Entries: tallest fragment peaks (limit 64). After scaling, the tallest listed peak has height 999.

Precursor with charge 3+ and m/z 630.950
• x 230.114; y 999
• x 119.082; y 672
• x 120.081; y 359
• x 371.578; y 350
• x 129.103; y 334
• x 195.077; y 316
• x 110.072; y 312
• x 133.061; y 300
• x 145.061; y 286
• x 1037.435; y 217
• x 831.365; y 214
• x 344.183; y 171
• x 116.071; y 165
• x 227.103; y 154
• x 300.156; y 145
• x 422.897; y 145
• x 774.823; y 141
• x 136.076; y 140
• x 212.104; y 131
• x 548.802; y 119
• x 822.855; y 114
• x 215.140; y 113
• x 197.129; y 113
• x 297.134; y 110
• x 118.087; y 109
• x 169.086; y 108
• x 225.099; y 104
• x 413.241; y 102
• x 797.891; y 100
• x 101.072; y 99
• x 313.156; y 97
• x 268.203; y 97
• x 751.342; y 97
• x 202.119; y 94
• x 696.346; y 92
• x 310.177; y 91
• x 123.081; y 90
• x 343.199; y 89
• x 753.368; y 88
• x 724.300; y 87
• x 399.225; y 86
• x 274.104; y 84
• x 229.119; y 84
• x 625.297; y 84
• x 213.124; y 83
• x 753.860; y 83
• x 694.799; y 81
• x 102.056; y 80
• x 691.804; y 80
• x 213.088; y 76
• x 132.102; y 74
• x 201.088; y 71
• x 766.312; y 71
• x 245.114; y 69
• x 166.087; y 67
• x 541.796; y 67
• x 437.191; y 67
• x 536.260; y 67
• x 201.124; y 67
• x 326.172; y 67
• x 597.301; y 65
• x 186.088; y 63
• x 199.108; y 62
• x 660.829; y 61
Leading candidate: TQLTADSHPSYHTDGFN [0.90]
PTMs: none
Elemental formula: C81H115N23O30
Calculated mass: 1889.8180 Da
Explained intensity: 38%
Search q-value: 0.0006
Protein's organism: Mus musculus
Order not fixed by the main ion series: T1-Q2, A5-H8, P9-F16
Interpreted peaks:
230.114,b2+
120.081,Imm-F
110.072,Imm-H
133.061,y1+
1037.435,y9+
831.365,y15++
774.823,y14++
136.076,Imm-Y
212.104,b2-H2O+
822.855,y15-NH3++
101.072,Imm-Q
202.119,a2+
343.199,b3+
724.300,y13++
274.104,internal ADS
213.088,b2-NH3+
766.312,y14-NH3++
326.172,b3-NH3+

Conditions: Source species: Mus musculus. Peptidome map of seven metabolically active mouse tissues (liver, muscle, ileum, brain, pancreas, epididymal and subcutaneous fat) from four diabetes-research mouse groups: leptin receptor-deficient db/db versus db/+ on C57BL/KS, and C57BL/6J on low-fat versus high-fat diet, with 12 animals per group. The data were used to train a machine learning model that ranks candidate bioactive peptides, some of which were then tested for function. These peptides were analyzed without prior protease digestion. Fragmentation was carried out by HCD.